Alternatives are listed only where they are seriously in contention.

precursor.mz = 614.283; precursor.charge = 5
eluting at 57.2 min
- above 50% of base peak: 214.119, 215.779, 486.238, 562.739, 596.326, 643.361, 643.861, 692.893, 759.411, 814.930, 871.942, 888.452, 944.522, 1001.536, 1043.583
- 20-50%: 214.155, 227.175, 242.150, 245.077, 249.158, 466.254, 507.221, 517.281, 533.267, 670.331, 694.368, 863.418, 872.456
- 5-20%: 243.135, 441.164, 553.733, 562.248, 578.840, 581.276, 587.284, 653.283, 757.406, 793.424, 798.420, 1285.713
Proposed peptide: QLYIDKYHEVMVDEYQDNNHTQER
Certainty: low
Alternatives: none found
Observed mass: 3066.379 Da
Fragment assignments: 214.155 a(2) | 242.150 b(2) | 507.221 y(8)++ | 533.267 y(4) | 562.248 y(9)-H2O++ | 562.739 y(9)-NH3++ | 587.284 b(9)-NH3++ | 670.331 y(5)

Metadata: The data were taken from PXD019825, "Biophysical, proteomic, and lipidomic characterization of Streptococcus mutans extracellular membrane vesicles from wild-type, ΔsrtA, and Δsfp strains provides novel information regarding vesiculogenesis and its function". This sample is of Streptococcus mutans serotype C origin. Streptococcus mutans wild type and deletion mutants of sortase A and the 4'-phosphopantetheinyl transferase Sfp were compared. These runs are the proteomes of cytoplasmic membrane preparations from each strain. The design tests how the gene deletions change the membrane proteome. Recorded for this sample: material: cytoplasmic membrane; medium: Terleckyj defined medium; genotype: srtA deletion. Digestion: trypsin. Instrument: Q Exactive HF.